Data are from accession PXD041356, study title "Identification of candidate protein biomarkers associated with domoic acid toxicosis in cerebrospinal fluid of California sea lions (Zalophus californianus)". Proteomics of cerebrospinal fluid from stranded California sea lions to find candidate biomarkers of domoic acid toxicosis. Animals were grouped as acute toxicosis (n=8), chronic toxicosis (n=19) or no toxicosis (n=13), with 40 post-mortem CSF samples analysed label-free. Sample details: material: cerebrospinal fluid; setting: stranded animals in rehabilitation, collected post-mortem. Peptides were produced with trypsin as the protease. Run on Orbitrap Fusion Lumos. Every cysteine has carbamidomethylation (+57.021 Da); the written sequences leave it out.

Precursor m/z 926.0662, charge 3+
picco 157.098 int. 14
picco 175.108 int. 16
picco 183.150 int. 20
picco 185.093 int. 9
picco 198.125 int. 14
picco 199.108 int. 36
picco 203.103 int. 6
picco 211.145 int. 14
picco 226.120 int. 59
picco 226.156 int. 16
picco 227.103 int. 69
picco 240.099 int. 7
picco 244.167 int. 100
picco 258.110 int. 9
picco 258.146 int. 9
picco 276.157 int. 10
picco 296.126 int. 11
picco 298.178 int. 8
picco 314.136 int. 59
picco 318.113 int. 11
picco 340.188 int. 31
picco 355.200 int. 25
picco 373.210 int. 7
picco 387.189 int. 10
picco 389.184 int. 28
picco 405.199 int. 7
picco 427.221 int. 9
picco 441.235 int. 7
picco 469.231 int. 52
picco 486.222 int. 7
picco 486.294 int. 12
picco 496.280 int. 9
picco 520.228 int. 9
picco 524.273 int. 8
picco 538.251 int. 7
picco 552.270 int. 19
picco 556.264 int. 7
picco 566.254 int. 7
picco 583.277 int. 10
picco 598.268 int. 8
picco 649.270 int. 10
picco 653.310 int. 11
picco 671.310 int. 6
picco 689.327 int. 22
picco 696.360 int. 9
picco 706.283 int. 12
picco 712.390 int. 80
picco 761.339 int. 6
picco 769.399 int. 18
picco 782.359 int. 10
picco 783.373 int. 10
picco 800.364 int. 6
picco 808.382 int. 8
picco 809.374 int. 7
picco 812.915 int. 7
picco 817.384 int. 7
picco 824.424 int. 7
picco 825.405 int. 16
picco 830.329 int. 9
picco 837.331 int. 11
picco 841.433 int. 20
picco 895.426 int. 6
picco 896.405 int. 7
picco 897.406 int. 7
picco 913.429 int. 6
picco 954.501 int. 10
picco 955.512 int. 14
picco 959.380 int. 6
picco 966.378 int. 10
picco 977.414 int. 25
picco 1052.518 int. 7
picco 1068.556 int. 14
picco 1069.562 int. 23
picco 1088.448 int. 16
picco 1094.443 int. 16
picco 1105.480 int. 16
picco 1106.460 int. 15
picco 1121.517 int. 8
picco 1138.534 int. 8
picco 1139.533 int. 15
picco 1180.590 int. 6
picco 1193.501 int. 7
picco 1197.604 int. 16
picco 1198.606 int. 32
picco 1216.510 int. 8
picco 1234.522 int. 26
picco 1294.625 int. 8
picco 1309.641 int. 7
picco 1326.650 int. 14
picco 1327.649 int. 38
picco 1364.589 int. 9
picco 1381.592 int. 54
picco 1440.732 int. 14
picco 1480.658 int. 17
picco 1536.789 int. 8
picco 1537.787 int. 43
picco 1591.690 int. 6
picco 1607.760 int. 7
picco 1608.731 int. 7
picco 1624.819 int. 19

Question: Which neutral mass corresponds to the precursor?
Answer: Taking the proton mass 1.00728 off the m/z and then multiplying by 3 gives 2775.177 Da.

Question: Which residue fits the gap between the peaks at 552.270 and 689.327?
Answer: For a gap of 137.057, the match is histidine (H), with residue mass 137.059.

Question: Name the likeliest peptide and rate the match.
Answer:
1. TTPQYMEGMEQVFEQCQHFEEK, confident

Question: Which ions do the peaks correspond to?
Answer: {"y2": 276.157, "y3": 405.199, "y4": 552.270, "y5": 689.327, "y6": 817.384, "y7": 977.414, "y8": 1105.480, "y9": 1234.522, "y10": 1381.592, "y11": 1480.658, "y12": 1608.731, "b2": 203.103, "y2-H2O": 258.146, "y3-H2O": 387.189, "y5-H2O": 671.310, "y6-NH3": 800.364, "y8-NH3": 1088.448, "y9-H2O": 1216.510, "y12-NH3": 1591.690, "b2-H2O": 185.093, "a2": 175.108}

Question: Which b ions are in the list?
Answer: b2.